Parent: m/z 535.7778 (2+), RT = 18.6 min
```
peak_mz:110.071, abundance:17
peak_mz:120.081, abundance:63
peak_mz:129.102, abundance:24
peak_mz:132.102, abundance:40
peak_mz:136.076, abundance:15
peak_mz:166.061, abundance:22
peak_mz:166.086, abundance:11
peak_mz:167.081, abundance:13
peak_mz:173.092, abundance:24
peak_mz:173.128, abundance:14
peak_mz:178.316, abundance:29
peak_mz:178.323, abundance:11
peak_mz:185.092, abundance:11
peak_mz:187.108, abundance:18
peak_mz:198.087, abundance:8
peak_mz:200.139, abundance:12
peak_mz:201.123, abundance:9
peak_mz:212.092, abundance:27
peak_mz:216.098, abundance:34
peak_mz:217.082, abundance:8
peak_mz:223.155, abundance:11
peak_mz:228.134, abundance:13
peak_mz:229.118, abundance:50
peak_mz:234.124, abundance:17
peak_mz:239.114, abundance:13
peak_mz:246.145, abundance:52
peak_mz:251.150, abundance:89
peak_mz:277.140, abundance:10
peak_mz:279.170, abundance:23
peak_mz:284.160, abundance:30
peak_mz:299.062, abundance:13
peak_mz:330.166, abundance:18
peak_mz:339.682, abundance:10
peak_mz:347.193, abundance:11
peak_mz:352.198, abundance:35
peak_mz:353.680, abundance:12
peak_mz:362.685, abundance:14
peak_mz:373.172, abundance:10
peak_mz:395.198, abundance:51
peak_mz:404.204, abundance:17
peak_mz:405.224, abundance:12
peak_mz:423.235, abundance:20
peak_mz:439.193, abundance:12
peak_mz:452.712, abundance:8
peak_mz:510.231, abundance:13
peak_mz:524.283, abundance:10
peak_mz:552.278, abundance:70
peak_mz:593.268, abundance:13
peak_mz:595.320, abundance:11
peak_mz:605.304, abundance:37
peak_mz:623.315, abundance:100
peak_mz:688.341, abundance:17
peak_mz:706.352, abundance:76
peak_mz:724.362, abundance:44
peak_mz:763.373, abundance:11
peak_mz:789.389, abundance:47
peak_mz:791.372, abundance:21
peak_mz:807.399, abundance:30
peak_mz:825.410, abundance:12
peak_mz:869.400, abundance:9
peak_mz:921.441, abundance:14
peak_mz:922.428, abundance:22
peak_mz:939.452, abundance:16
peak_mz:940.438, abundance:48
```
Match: IHTAEATTNL
Chance of being right: 99%
Mods: none
Elemental formula: C45H75N13O17
Monoisotopic mass: 1069.5404 Da
Mass error: +0.6 ppm
Bond coverage: 8 of 9
Protein's organism: Homo sapiens
Neutral mass: 1069.541 Da
Residues whose order the peaks leave open: I1-H2
Fragment ions:
mz,ion
110.07,imm. H
132.10,y1+
173.09,internal TA
198.09,internal TN-H2O
216.10,internal TN
223.16,a2+
228.13,y2-H2O+
229.12,y2-NH3+
239.11,internal HT
246.15,y2+
251.15,b2+
330.17,y3-NH3+
347.19,y3+
352.20,b3+
353.68,b7-H2O++
362.69,b7++
373.17,internal TAEA
404.20,b8-H2O++
405.22,b4-H2O+
423.24,b4+
439.19,internal HTAE
524.28,a5+
552.28,b5+
595.32,a6+
605.30,b6-H2O+
623.32,b6+
706.35,b7-H2O+
724.36,b7+
807.40,b8-H2O+
825.41,b8+
921.44,b9-H2O+
922.43,b9-NH3+
939.45,b9+
940.44,y9-NH3+

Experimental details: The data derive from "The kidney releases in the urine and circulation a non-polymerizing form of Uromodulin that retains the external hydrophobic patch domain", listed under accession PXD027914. The origin of the sample is Homo sapiens. Sample conditions: method: Orbitrap Fusion Lumos, chymotrypsin digest, EThcD. Enzymatic digestion was performed using chymotrypsin. The peptide ions were fragmented by HCD.